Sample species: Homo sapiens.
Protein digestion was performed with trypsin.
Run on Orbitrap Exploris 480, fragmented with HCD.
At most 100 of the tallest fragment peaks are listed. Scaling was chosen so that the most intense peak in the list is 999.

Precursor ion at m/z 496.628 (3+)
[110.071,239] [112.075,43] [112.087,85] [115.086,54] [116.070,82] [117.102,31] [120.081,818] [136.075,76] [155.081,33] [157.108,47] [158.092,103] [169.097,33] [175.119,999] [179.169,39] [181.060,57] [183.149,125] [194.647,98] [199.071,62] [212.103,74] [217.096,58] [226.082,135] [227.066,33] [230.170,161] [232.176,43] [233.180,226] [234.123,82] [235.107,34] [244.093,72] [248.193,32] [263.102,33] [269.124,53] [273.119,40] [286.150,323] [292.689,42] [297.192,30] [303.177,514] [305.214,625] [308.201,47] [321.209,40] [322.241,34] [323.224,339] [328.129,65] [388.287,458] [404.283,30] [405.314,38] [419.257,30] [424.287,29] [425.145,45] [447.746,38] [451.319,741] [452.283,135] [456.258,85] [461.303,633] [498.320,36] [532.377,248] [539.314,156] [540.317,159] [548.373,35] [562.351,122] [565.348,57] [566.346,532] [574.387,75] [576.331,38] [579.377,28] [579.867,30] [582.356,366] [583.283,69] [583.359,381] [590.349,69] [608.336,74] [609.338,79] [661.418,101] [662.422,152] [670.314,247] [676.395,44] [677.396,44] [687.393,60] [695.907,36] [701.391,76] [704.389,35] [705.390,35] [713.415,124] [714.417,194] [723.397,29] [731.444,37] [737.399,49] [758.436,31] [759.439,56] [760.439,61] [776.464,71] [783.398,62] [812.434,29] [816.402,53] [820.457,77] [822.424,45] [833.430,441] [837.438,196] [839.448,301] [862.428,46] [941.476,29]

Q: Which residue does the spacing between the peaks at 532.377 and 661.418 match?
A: The observed gap, 129.041, agrees with the residue mass of glutamate (E), 129.043.

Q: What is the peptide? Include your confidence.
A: VK(tmtpro)ENFDK(tmtpro) (fairly confident)

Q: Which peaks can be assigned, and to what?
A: immonium F = 120.081 | y1 = 451.319 | whole tag = 305.214 | y2 = 566.346 | b2 = 532.377 | y3 = 713.415 | b3 = 661.418 | b4-NH3 = 758.436

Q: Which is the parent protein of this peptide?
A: Constitutive coactivator of peroxisome proliferator-activated receptor gamma (FAM120B, Q96EK7), residues 253 to 259; number of other genes with the same peptide: 1.

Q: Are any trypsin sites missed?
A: Cleavage was missed after K2, for a total of 1.